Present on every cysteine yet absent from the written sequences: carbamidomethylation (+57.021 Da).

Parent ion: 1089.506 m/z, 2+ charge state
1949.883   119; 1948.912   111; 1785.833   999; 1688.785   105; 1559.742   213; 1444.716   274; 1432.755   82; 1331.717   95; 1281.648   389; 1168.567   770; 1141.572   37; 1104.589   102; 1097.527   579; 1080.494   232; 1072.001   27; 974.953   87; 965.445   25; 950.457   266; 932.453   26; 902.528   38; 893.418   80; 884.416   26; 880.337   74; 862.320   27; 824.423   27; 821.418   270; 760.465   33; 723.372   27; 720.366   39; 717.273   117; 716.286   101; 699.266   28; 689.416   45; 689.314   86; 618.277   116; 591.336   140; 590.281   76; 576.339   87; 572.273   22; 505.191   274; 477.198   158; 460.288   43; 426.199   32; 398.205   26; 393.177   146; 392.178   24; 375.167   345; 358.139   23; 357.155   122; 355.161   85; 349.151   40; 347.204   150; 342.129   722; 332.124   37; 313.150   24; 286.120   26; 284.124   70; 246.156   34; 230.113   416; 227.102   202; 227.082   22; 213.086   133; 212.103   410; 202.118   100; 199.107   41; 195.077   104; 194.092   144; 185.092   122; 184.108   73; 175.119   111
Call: QTYPEDYLAFETEMITAR
Confidence in the match: secure
Explained intensity: 79%
Backbone bonds with an ion: 15 of 17
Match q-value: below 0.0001
From protein: DUF2059 domain-containing protein (CCNA_02944, A0A0H3CB21)
Organism: Caulobacter vibrioides
Order not shown by the fragments: Q1-T2, E13-M14
Annotated peaks: 175.119 y1 | 199.107 int PE-CO | 202.118 a2 | 212.103 b2-H2O | 213.086 b2-NH3 | 227.102 int PE | 230.113 b2 | 246.156 y2 | 342.129 int PED | 347.204 y3 | 375.167 b3-H2O | 393.177 b3 | 460.288 y4 | 505.191 int YPED | 618.277 int PEDYL | 689.314 int PEDYLA | 716.286 b6-H2O | 717.273 b6-NH3 | 720.366 y6 | 821.418 y7 | 880.337 b7-NH3 | 884.416 y15-H2O++ | 893.418 y15++ | 932.453 y8-H2O | 950.457 y8 | 974.953 y16++ | 1080.494 parent-H2O++ | 1097.527 y9 | 1168.567 y10 | 1281.648 y11 | 1444.716 y12 | 1559.742 y13 | 1688.785 y14 | 1785.833 y15 | 1948.912 y16
Further peaks fit a co-eluting peptide: APDAATTLTLDAYATQTQTGGLSDAAALTNTLK [z=3] - 284.124 b3 | 355.161 b4 | 426.199 b5 | 576.339 y5 | 689.416 y6 | 902.528 y9 | 1104.589 y11 | 1141.572 b12 | 1331.717 y14 | 1432.755 y15

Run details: The sample originates from Caulobacter vibrioides. Sample conditions: strain: NA1000 derivative; material: cells; extract: anti-FLAG co-immunoprecipitation after formaldehyde crosslinking. Peptides were generated by digestion with trypsin. Setup: Q Exactive Plus, HCD.